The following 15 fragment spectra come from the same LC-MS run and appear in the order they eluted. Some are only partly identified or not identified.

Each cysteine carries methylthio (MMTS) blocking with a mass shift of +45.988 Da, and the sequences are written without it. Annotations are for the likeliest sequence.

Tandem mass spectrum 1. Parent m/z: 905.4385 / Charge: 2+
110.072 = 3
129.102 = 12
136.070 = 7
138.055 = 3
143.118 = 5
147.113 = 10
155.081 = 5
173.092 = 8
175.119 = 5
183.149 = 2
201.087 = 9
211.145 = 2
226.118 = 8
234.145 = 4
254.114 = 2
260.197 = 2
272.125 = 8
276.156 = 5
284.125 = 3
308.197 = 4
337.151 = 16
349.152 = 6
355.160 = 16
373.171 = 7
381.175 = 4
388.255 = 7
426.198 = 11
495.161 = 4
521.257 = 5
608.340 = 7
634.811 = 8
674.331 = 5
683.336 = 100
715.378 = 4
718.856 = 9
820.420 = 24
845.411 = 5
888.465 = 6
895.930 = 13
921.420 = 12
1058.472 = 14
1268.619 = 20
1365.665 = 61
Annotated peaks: [(110.072, "imm. H"), (129.102, "y1-H2O"), (147.113, "y1"), (173.092, "a2"), (183.149, "int(PI-CO)"), (201.087, "b2"), (211.145, "int(PI)"), (254.114, "b3-H2O"), (272.125, "b3"), (276.156, "y2"), (308.197, "int(PPI)"), (355.160, "b4-H2O"), (373.171, "b4"), (426.198, "b5-H2O"), (521.257, "y5"), (634.811, "y12^2"), (674.331, "y13-H2O^2"), (683.336, "y13^2"), (718.856, "y14^2"), (888.465, "b9"), (895.930, "prec-H2O^2"), (921.420, "y9"), (1058.472, "y10"), (1268.619, "y12"), (1365.665, "y13")]
Rank 1: EAATAPPIHGDVESGTEK isolated at M+1
Confidence: secure, 99%

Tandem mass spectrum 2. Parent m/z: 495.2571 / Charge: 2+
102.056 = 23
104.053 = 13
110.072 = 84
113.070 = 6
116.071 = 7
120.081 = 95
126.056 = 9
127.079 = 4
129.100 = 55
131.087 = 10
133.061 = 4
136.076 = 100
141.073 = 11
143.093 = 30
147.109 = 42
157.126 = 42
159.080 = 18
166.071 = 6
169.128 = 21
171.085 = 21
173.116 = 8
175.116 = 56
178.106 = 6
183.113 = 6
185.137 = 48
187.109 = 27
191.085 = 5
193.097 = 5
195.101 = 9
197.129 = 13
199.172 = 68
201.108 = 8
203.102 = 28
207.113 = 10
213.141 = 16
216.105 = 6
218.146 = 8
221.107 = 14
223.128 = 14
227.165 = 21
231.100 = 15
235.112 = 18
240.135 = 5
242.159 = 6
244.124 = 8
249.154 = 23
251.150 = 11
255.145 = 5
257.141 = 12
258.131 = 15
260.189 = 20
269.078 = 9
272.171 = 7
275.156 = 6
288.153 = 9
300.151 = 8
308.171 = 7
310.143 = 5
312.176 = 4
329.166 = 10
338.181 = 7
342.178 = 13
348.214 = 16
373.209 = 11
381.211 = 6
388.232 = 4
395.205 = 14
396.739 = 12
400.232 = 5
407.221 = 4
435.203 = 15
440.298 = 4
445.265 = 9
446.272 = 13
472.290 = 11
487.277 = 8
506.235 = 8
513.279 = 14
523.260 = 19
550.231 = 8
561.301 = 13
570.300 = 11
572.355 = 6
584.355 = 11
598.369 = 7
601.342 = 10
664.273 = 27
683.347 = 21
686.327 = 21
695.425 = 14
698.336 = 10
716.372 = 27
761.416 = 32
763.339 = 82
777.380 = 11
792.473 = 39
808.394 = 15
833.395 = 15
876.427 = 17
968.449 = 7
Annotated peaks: [(102.056, "imm. E"), (104.053, "imm. M"), (435.203, "y3"), (550.231, "y4"), (664.273, "y5"), (763.339, "y6"), (876.427, "y7")]
Rank 1: IIVNDMER
Confidence: probable, 90%

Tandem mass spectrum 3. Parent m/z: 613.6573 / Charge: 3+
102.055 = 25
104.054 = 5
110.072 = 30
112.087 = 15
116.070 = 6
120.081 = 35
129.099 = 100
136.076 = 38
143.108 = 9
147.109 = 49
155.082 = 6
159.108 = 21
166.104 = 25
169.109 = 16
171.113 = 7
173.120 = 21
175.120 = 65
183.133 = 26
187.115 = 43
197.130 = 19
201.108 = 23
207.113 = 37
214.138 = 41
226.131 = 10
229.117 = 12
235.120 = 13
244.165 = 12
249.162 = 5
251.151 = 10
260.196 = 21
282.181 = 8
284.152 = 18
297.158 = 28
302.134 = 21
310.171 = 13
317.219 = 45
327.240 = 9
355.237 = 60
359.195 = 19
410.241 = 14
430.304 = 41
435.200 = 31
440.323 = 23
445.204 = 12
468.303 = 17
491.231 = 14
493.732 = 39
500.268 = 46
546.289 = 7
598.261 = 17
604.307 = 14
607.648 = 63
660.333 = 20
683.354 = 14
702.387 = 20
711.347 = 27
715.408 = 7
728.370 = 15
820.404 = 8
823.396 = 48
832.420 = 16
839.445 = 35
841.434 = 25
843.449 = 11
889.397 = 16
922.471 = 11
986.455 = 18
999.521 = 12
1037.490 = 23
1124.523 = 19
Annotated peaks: [(102.055, "imm. E"), (112.087, "imm. R-NH3"), (136.076, "imm. Y"), (175.120, "y1"), (282.181, "int(PIA)"), (435.200, "b3"), (500.268, "y8^2"), (598.261, "b4"), (607.648, "prec-NH3^3"), (683.354, "a5"), (702.387, "y11^2"), (711.347, "b5"), (832.420, "b13^2"), (839.445, "b6"), (841.434, "y13^2"), (999.521, "y8")]
Rank 1: RYDYLKPIAEEERR isolated at M+1
Confidence: favoured, 80%

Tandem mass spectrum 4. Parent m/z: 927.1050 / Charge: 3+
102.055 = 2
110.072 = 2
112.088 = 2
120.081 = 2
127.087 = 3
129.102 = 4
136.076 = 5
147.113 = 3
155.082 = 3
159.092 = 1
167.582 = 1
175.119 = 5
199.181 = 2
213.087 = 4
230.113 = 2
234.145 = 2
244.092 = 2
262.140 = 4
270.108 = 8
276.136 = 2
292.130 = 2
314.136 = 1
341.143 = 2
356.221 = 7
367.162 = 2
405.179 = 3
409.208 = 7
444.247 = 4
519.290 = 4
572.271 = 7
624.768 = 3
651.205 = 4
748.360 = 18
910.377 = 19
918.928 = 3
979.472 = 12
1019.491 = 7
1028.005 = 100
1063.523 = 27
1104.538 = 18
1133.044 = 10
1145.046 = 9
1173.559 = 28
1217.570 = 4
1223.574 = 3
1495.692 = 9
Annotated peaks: [(102.055, "imm. E"), (112.088, "imm. R-NH3"), (127.087, "a2"), (136.076, "imm. Y"), (155.082, "b2"), (175.119, "y1"), (213.087, "int(PD)"), (270.108, "b3"), (292.130, "int(GYA)"), (314.136, "int(PSE)"), (405.179, "int(PSYG)"), (979.472, "y18^2"), (1019.491, "y19-NH3^2"), (1028.005, "y19^2"), (1063.523, "y20^2"), (1145.046, "y21^2"), (1173.559, "y22^2"), (1223.574, "y11")]
Rank 1: GPDYGYAPPPARPSEPSYGYAPQQGR isolated at M+1
Confidence: probable, 90%

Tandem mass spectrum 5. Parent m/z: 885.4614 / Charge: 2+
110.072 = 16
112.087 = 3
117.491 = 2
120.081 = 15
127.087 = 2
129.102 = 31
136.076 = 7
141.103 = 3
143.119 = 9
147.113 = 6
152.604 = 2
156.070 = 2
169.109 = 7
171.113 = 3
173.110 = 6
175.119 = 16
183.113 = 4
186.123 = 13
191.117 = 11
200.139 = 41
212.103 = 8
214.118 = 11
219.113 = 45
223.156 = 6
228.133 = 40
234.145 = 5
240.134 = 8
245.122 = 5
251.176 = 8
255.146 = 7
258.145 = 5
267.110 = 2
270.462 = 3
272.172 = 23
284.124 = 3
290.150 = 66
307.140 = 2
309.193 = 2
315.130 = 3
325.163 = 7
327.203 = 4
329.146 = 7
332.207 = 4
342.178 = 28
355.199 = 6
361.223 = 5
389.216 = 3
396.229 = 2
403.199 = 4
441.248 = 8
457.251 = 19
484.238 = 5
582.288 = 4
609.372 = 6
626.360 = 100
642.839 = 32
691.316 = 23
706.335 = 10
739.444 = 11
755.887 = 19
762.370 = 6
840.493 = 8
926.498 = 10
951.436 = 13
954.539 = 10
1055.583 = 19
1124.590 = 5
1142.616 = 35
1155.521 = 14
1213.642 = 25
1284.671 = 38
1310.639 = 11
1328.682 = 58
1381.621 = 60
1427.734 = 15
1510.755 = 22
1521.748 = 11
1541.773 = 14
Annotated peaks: [(112.087, "imm. R-NH3"), (143.119, "int(GI-CO)"), (171.113, "int(GI)"), (175.119, "y1"), (186.123, "int(NV-CO)"), (200.139, "a2"), (214.118, "int(NV)"), (228.133, "b2"), (240.134, "int(SGI-H2O)"), (255.146, "y2-NH3"), (258.145, "int(SGI)"), (272.172, "y2"), (327.203, "int(INV)"), (329.146, "int(NVD)"), (342.178, "b3"), (355.199, "int(IPSG)"), (441.248, "b4"), (626.360, "y6"), (739.444, "y7"), (840.493, "y8"), (954.539, "y9"), (1055.583, "y10"), (1124.590, "y11-H2O"), (1142.616, "y11"), (1213.642, "y12"), (1310.639, "b13-NH3"), (1328.682, "y13"), (1427.734, "y14"), (1541.773, "y15")]
Rank 1: NINVDASTNTIPSGIPR isolated at M+1
Confidence: secure, 99%

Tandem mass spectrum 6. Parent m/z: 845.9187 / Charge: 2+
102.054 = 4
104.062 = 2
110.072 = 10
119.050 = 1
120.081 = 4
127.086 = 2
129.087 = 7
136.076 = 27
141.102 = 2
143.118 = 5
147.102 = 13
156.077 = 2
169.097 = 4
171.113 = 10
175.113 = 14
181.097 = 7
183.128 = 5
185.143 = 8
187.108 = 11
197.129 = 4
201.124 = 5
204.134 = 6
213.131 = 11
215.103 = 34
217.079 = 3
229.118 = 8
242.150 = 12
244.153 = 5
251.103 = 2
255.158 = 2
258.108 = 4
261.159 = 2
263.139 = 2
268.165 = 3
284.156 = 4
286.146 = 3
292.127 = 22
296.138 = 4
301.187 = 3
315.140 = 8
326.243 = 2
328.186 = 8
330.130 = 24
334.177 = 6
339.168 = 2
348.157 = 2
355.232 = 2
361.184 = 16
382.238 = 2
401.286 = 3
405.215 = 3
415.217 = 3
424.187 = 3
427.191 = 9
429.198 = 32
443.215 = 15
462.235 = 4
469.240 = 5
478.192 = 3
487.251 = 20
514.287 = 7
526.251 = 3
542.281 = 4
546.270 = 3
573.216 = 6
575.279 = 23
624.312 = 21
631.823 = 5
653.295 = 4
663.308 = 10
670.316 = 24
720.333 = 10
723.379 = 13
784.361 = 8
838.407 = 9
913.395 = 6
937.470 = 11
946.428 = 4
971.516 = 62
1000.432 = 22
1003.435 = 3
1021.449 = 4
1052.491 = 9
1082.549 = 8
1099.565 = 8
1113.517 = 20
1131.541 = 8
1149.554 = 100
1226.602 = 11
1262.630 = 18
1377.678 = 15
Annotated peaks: [(102.054, "imm. E"), (136.076, "imm. Y"), (143.118, "a2"), (171.113, "b2"), (334.177, "b3"), (361.184, "y3"), (462.235, "b4"), (653.295, "y6-NH3"), (670.316, "y6"), (784.361, "y7"), (913.395, "y8"), (1000.432, "y9"), (1113.517, "y10"), (1226.602, "y11")]
Rank 1: AVYQLLSENPPDGER isolated at M+3
Confidence: secure, 99%

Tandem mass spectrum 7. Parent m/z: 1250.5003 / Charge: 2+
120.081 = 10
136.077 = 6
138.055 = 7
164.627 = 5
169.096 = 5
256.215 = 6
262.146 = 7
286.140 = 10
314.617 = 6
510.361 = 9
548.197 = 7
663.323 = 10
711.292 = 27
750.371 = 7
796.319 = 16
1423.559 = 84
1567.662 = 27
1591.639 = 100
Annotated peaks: [(169.096, "int(PA)"), (262.146, "y2"), (286.140, "b3"), (711.292, "y6"), (796.319, "y15^2"), (1423.559, "y13"), (1591.639, "y15")]
Rank 1: IDGIN[Deamidated]GCSTPAPGEENADQCATSR isolated at M+1
Confidence: uncertain, 60%

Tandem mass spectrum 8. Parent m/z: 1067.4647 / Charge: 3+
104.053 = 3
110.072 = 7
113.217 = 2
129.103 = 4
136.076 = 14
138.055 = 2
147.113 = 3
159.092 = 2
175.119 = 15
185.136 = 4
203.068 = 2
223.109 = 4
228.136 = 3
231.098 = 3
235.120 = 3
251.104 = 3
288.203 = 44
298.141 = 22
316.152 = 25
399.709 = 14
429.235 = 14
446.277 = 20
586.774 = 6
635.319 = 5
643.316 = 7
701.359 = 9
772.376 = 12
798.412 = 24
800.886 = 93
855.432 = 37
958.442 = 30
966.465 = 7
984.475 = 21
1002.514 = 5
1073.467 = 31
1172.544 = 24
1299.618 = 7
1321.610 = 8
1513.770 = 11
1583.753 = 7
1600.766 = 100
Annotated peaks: [(104.053, "imm. M"), (110.072, "imm. H"), (136.076, "imm. Y"), (175.119, "y1"), (223.109, "a2"), (251.104, "b2"), (298.141, "int(SDL-H2O)"), (316.152, "int(SDL)"), (399.709, "y7^2"), (701.359, "y6"), (798.412, "y7"), (855.432, "y8"), (966.465, "y9-H2O"), (984.475, "y9"), (1073.467, "y20-NH3^2"), (1299.618, "y12")]
Rank 1: YSSGSASYPHTAPSMCLNSDLEGPPQEATR isolated at M+1
Confidence: uncertain, 60%

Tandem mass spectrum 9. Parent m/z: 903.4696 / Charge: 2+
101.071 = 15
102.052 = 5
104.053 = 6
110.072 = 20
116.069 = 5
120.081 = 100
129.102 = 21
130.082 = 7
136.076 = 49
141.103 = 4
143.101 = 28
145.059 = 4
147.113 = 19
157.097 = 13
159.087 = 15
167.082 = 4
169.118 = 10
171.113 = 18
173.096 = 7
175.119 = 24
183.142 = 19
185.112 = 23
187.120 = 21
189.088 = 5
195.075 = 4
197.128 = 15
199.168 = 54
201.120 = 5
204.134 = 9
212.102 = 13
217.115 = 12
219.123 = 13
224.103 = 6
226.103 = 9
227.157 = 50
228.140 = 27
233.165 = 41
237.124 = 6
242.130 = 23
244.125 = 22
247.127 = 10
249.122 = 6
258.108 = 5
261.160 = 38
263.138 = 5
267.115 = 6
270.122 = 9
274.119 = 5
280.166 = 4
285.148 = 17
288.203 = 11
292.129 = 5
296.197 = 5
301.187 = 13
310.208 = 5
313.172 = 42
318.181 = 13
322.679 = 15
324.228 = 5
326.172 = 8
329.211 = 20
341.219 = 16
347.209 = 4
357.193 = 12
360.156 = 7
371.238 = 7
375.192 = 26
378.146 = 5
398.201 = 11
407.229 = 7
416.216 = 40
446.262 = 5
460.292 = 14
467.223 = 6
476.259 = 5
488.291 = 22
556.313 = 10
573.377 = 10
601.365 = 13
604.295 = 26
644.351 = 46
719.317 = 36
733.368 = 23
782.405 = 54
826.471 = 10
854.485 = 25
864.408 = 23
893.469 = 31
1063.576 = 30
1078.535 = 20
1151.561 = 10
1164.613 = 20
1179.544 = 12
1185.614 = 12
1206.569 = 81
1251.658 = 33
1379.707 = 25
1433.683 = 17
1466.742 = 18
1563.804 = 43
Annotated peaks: [(136.076, "imm. Y"), (175.119, "y1"), (288.203, "y2"), (601.365, "y5"), (782.405, "y15^2"), (893.469, "y7"), (1063.576, "y9"), (1164.613, "y10"), (1251.658, "y11"), (1379.707, "y13"), (1466.742, "y14"), (1563.804, "y15")]
Rank 1: AAVPSGASTGIYEALELR isolated at M+1
Confidence: probable, 90%

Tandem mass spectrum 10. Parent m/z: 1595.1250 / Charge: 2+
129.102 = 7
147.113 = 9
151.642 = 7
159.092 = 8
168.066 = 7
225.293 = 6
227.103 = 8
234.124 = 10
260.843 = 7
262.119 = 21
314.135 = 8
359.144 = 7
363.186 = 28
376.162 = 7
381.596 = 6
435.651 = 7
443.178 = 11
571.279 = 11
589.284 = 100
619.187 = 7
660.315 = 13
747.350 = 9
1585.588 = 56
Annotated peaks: [(129.102, "y1-H2O"), (147.113, "y1"), (159.092, "imm. W"), (227.103, "int(PE)"), (234.124, "a2"), (262.119, "b2"), (314.135, "int(PES)"), (363.186, "y3"), (376.162, "b3"), (443.178, "int(PESE)"), (589.284, "y5"), (660.315, "y6"), (747.350, "y7")]
Rank 1: NFNAGWCELGASDRPCASTYCGSAPESEK isolated at M+1
Confidence: probable, 90%

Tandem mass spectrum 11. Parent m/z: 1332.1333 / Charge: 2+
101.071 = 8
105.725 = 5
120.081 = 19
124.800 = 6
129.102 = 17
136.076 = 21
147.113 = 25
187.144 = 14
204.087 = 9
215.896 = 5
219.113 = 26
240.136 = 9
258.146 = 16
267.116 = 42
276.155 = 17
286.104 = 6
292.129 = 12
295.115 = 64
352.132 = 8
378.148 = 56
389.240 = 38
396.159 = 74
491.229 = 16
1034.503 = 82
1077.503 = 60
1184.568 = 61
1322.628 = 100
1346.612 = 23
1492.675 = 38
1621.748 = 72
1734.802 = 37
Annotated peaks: [(101.071, "imm. Q"), (120.081, "imm. F"), (129.102, "y1-H2O"), (136.076, "imm. Y"), (147.113, "y1"), (258.146, "y2-H2O"), (267.116, "a2"), (276.155, "y2"), (292.129, "int(SGF)"), (295.115, "b2"), (378.148, "b3-H2O"), (389.240, "y3"), (396.159, "b3"), (491.229, "b4-H2O"), (1034.503, "y9"), (1077.503, "y19^2"), (1184.568, "y21^2"), (1322.628, "prec-H2O^2"), (1621.748, "y14")]
Rank 1: YMTISGFQIEETIDRETSGDLEK isolated at M+1
Confidence: probable, 90%

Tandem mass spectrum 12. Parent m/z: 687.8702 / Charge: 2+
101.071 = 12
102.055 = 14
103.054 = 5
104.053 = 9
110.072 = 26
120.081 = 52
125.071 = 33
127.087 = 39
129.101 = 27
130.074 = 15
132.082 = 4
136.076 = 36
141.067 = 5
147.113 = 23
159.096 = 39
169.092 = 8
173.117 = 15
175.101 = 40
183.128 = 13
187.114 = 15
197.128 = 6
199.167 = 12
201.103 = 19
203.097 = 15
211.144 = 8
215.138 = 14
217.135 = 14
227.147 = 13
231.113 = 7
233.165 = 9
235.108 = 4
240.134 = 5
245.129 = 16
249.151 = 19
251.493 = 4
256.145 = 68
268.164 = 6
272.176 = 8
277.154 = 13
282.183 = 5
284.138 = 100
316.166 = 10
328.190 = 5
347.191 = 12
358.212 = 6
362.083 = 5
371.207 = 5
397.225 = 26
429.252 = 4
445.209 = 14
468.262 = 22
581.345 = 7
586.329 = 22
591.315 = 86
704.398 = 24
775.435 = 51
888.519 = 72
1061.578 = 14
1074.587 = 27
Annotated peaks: [(102.055, "imm. E"), (104.053, "imm. M"), (120.081, "imm. F"), (129.101, "y1-H2O"), (147.113, "y1"), (282.183, "int(ALP)"), (316.166, "int(PFA)"), (347.191, "y3"), (358.212, "int(LPF)"), (371.207, "int(WLA)"), (397.225, "int(PWL)"), (429.252, "int(ALPF)"), (445.209, "int(PFAE)"), (468.262, "int(PWLA)"), (581.345, "int(PWLAL)"), (586.329, "y10^2"), (591.315, "y5"), (704.398, "y6"), (775.435, "y7"), (888.519, "y8")]
Rank 1: AMPWLALPFAEK isolated at M+1
Confidence: secure, 99%

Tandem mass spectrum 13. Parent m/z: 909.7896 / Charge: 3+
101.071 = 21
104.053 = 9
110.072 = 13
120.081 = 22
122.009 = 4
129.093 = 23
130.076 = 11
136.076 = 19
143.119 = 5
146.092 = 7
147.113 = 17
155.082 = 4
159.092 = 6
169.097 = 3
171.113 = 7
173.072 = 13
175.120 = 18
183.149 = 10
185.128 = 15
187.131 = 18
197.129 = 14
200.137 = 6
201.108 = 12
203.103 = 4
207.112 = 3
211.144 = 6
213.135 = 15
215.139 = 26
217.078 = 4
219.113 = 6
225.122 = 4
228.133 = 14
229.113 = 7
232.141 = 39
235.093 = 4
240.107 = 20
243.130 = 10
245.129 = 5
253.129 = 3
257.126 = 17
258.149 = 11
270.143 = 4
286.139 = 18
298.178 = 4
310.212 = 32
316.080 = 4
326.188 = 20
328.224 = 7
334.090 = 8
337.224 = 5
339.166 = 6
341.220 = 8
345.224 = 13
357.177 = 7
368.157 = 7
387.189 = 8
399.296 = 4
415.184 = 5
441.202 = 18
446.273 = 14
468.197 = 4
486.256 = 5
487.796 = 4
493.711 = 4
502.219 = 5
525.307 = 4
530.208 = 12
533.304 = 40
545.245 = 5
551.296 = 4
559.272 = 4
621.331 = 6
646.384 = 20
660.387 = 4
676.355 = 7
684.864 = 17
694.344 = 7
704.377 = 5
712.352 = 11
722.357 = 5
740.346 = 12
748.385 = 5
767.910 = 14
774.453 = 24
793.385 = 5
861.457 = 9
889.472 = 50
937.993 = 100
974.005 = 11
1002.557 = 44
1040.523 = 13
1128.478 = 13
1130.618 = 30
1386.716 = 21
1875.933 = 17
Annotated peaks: [(101.071, "imm. Q"), (175.120, "y1"), (232.141, "y2"), (286.139, "b3"), (341.220, "int(LVQ)"), (345.224, "y3"), (357.177, "int(QLD)"), (387.189, "a4"), (415.184, "b4"), (446.273, "y4"), (530.208, "b5"), (533.304, "y5"), (621.331, "y11-NH3^2"), (646.384, "y6"), (684.864, "y12-H2O^2"), (712.352, "a7"), (740.346, "b7"), (774.453, "y7"), (889.472, "y8"), (1002.557, "y9"), (1128.478, "b11"), (1130.618, "y10")]
Rank 1: DGLEDPLDDTGLVQQQLDQLSTIGR isolated at M+1
Confidence: secure, 99%

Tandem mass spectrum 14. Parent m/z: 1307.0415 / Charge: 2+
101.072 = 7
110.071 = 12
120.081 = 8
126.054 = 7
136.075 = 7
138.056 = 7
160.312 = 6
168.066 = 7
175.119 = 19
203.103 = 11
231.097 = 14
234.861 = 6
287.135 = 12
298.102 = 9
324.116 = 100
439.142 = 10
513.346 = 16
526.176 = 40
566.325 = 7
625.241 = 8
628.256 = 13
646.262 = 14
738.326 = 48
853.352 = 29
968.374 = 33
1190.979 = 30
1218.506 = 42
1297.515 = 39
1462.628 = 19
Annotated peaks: [(101.072, "imm. Q"), (110.071, "imm. H"), (175.119, "y1"), (203.103, "a2"), (231.097, "b2"), (287.135, "int(TGQ)"), (324.116, "y2"), (439.142, "y3"), (526.176, "y4"), (625.241, "y5"), (628.256, "b6-H2O"), (646.262, "b6"), (738.326, "y6"), (853.352, "y7"), (968.374, "y8"), (1190.979, "y20^2"), (1218.506, "y10"), (1297.515, "prec-NH3^2")]
Rank 1: TETGQELECLQDHLDDLVSDCR isolated at M+2
Confidence: secure, 98%

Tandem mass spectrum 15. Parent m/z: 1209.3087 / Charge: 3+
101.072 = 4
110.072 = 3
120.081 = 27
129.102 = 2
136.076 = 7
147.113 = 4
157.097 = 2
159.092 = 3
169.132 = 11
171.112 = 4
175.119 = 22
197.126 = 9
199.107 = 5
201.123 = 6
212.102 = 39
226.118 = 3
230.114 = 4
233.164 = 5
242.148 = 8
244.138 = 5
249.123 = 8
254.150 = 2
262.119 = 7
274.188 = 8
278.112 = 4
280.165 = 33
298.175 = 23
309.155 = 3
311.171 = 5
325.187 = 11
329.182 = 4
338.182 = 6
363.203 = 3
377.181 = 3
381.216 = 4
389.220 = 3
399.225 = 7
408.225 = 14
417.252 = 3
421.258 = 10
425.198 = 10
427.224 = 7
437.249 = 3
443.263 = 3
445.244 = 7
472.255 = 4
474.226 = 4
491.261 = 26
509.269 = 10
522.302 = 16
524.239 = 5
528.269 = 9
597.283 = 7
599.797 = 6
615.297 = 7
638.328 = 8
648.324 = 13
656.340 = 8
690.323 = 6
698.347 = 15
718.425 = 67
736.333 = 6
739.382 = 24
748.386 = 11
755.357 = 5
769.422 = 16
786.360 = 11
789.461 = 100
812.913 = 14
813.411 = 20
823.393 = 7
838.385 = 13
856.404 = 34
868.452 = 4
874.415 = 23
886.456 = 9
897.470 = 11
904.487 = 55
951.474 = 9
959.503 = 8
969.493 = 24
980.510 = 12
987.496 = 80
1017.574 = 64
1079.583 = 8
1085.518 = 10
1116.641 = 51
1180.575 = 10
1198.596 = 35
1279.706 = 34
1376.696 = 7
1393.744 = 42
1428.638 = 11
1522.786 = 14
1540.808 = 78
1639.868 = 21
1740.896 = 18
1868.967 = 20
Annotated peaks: [(101.072, "imm. Q"), (120.081, "imm. F"), (136.076, "imm. Y"), (169.132, "int(PV-CO)"), (171.112, "a2"), (175.119, "y1"), (197.126, "int(PV)"), (199.107, "b2"), (201.123, "int(VT)"), (212.102, "int(PN)"), (230.114, "int(QT)"), (242.148, "int(IQ)"), (249.123, "int(TF)"), (262.119, "int(FN)"), (274.188, "y2"), (278.112, "int(NY)"), (280.165, "b3-H2O"), (298.175, "b3"), (309.155, "int(PNP)"), (311.171, "int(NPV)"), (325.187, "int(LPN)"), (329.182, "int(QTV)"), (377.181, "int(NYV)"), (381.216, "b4-H2O"), (389.220, "int(FIQ)"), (399.225, "b4"), (408.225, "int(PNPV)"), (421.258, "y3"), (445.244, "int(PVTF)"), (509.269, "int(PNPVT)"), (522.302, "y4"), (528.269, "b5"), (597.283, "b6-H2O"), (615.297, "b6"), (656.340, "int(PNPVTF)"), (718.425, "y6"), (789.461, "y7"), (856.404, "b9-H2O"), (874.415, "b9"), (904.487, "y8"), (959.503, "a10"), (969.493, "b10-H2O"), (987.496, "b10"), (1017.574, "y9"), (1116.641, "y10"), (1180.575, "b12-H2O"), (1198.596, "b12"), (1279.706, "y11"), (1376.696, "b14-H2O"), (1393.744, "y12"), (1522.786, "y13-H2O"), (1540.808, "y13"), (1639.868, "y14"), (1868.967, "y16")]
Rank 1: TPVTESTSALPNPVTFIQTVFNYVIDAPVTFVR isolated at M+2
Confidence: secure, 99%

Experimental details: In terms of species, the sample is from Gallus gallus. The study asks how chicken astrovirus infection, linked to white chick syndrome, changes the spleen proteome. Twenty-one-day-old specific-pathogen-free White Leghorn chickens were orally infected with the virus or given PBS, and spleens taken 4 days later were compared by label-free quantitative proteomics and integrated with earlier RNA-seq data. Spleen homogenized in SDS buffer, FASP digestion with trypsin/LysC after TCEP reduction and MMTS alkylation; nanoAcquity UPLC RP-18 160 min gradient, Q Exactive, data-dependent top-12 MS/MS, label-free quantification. Sample details: strain: specific-pathogen-free White Leghorn; material: spleen; time: 4 days post-infection. The proteins had been digested by trypsin. Run on Q Exactive.